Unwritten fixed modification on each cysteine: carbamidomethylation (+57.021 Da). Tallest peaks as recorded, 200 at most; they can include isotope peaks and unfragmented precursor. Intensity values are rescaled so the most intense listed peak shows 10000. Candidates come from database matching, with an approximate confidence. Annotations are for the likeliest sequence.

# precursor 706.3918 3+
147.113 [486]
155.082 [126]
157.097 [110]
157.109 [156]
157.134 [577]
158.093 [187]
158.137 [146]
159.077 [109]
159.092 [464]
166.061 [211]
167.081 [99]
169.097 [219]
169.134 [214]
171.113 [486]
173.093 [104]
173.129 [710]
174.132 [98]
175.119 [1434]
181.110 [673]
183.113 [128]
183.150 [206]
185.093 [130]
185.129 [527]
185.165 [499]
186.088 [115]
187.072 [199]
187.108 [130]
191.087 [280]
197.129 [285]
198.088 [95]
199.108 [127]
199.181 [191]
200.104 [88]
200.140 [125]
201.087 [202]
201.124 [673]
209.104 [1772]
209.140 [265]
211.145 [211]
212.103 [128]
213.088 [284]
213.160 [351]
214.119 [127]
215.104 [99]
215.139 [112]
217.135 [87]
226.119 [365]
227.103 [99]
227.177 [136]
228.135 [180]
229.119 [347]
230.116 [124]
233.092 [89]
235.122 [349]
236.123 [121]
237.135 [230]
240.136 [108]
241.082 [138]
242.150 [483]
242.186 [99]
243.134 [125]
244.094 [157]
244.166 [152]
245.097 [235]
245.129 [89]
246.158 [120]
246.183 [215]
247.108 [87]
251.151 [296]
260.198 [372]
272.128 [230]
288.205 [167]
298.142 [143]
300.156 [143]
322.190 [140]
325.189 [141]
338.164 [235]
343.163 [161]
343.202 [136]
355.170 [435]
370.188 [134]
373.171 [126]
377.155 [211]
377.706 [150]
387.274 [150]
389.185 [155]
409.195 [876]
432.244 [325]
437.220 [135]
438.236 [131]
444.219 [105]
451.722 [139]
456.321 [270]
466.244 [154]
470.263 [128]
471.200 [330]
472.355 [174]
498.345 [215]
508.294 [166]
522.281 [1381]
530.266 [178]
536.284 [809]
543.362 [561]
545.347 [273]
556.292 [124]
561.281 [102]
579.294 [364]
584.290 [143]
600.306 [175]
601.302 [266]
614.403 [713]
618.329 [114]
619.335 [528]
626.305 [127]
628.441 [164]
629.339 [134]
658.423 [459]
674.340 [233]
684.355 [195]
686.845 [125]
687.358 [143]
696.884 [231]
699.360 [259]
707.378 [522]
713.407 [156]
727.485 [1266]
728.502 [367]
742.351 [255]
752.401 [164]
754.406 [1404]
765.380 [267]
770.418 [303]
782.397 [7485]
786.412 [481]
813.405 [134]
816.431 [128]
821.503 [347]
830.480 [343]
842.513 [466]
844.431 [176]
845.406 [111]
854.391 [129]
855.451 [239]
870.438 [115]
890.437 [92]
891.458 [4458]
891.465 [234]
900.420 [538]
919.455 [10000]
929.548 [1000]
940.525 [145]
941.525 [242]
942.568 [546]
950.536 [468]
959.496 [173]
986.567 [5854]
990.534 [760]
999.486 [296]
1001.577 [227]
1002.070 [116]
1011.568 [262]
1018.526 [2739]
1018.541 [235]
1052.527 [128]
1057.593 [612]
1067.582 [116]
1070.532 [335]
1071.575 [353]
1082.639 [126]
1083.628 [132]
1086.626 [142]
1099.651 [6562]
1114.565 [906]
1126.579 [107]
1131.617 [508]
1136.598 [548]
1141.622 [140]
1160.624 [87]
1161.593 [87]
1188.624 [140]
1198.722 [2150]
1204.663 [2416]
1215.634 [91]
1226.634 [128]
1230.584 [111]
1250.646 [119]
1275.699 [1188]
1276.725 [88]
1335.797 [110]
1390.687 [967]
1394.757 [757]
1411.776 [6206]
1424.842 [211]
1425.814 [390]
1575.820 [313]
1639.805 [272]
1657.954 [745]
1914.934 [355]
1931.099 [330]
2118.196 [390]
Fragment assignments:
  157.097 int. GV
  157.109 y_1-18
  157.134 int. LA-28
  158.093 y_1-17
  158.137 int. LA-28 isotope
  171.113 int. IG
  175.119 y_1
  183.150 int. LP-28
  185.129 int. LA
  185.165 int. VI-28
  201.124 int. DL-28
  209.140 int. HV-28
  211.145 int. LP
  213.160 int. VI
  228.135 int. AGV
  229.119 int. DL
  237.135 int. HV
  242.150 int. LAG
  288.205 y_2
  300.156 int. DLA
  373.171 int. IGSD
  387.274 y_3
  409.195 b_3
  451.722 b_7-17^2+
  522.281 b_4
  543.362 y_5
  614.403 y_6
  619.335 b_5
  686.845 b_12-18^2+
  727.485 y_7
  754.406 a_6
  782.397 b_6
  842.513 y_8
  891.465 a_7
  919.455 b_7
  929.548 y_9
  986.567 y_10
  990.534 a_8
  1018.526 b_8
  1099.651 y_11
  1131.617 b_9
  1188.624 b_10
  1198.722 y_12
  1390.687 b_12
Sequence: RHDLPYHVIGSDLAGVVLR
Confidence: 99%
Chemical formula: C95H153N29O26
Mass error: -0.3 ppm
Bonds covered: 15 of 18
Stretches of unproven order: R1-D3, G15-V16

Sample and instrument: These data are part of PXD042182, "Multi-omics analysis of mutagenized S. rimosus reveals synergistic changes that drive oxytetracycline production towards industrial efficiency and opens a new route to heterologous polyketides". The biological material was derived from Streptomyces rimosus subsp. rimosus. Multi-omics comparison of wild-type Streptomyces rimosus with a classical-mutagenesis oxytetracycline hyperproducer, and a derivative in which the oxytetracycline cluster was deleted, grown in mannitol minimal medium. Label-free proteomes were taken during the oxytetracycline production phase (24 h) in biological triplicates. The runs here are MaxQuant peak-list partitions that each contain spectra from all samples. Proteolytic enzyme: trypsin. Instrument: Q Exactive HF. Charge deconvolution was applied to those fragments whose charge was readable.